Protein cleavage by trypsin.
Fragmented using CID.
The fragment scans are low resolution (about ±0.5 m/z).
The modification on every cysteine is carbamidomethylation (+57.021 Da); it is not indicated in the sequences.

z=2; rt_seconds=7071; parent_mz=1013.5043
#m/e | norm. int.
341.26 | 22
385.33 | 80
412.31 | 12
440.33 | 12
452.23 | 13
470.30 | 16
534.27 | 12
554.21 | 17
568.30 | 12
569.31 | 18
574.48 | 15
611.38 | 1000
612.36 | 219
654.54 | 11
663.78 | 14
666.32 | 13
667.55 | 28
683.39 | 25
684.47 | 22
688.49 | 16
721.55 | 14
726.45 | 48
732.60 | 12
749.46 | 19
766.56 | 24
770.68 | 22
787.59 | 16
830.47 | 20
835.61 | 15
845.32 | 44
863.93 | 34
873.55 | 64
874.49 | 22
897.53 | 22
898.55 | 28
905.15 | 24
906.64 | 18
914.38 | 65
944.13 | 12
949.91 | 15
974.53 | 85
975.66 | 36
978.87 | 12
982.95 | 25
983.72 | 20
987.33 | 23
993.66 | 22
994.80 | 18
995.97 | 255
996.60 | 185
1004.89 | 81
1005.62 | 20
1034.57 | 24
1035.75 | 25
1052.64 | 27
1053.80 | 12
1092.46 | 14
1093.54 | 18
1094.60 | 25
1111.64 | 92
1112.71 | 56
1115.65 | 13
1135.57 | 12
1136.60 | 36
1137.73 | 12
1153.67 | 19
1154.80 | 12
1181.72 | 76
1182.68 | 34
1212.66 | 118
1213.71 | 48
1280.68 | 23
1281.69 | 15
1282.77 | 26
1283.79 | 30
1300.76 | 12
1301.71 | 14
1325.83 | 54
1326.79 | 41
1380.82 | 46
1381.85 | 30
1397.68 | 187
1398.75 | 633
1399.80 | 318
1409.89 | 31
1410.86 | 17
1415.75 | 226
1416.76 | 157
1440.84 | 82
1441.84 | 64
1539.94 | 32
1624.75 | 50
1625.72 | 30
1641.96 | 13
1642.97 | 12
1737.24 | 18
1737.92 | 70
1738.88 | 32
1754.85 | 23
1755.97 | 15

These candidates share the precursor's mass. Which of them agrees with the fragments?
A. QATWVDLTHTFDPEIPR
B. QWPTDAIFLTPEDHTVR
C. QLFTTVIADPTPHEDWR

A, sequence QATWVDLTHTFDPEIPR. Match counts for b and y ions: 20 for A, 5 for B and 3 for C.

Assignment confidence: secure, 99%
Marked peaks: y3 385.33, y5 611.38, y6 726.45, y7 873.55, y8 974.53, y9 1111.64, y10 1212.66, y11 1325.83, y12 1440.84, y13 1539.94, y13++ 770.68, b9 1052.64, b10 1153.67, b12 1415.75, b15 1754.85, y9-NH3 1094.60, b6-H2O 683.39, b8-H2O 897.53, b8-NH3 898.55, b9-H2O 1034.57, b10-NH3 1136.60, b11-H2O 1282.77, b11-NH3 1283.79, b12-H2O 1397.68, b12-NH3 1398.75, b14-NH3 1624.75, b15-NH3 1737.92, prec-H2O++ 1004.89, y5 isotope 612.36, y7 isotope 874.49, y8 isotope 975.66, b9 isotope 1053.80, y9 isotope 1112.71, b10-NH3 isotope 1137.73, b10 isotope 1154.80, y10 isotope 1213.71, y11 isotope 1326.79, b12-NH3 isotope 1399.80, b12 isotope 1416.76, y12 isotope 1441.84, b14-NH3 isotope 1625.72, b15-NH3 isotope 1738.88, b15 isotope 1755.97